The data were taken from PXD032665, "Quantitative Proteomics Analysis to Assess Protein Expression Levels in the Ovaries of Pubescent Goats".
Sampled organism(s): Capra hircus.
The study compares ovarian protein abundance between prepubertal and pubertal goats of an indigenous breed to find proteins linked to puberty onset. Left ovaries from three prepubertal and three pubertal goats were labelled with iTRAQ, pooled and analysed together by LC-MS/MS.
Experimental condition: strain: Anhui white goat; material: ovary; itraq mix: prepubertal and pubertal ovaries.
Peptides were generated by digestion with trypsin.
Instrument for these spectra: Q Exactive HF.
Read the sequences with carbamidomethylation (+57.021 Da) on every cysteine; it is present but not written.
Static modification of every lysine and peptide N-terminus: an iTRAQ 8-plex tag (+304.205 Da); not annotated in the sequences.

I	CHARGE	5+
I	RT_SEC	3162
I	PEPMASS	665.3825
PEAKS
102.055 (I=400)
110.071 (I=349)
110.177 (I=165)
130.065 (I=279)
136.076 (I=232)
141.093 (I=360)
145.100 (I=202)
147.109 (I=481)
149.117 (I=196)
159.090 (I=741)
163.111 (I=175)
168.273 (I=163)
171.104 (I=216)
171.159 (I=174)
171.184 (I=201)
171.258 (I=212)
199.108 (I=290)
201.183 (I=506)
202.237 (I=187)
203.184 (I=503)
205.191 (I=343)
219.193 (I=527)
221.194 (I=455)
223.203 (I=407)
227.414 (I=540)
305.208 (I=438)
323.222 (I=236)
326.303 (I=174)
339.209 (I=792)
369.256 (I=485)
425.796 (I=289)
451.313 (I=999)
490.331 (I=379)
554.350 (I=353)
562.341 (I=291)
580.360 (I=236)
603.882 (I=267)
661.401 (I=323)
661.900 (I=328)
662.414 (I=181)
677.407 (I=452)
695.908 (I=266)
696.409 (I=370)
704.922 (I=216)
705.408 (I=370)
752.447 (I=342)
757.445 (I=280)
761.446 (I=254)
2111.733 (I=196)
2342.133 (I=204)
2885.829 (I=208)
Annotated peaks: y1+ at 451.313, y2+ at 580.360, y3+ at 677.407, y3++ at 339.209, b1++ at 369.256, b2++ at 425.796, b4++ at 554.350, b5++ at 603.882, b6++ at 661.401, b7++ at 704.922, b8++ at 761.446, y2-H2O+ at 562.341, b7-H2O++ at 695.908, b7-NH3++ at 696.409, b8-H2O++ at 752.447, E immonium at 102.055, W immonium at 159.090, tag ion at 305.208, b6++ 13C at 661.900
Top hit: KLQEVDSLWKEFETPEK
ID confidence: 0.99
Lower-ranked matches: none found
Chemical formula: C124[13C]28H244N34[15N]4O43; Precursor error: -4.0 ppm; Explained intensity: 46%; Cleavages seen: 10 of 16; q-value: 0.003; Measured neutral mass: 3321.876 Da; Order taken from the database: Q3-E4, W9-T14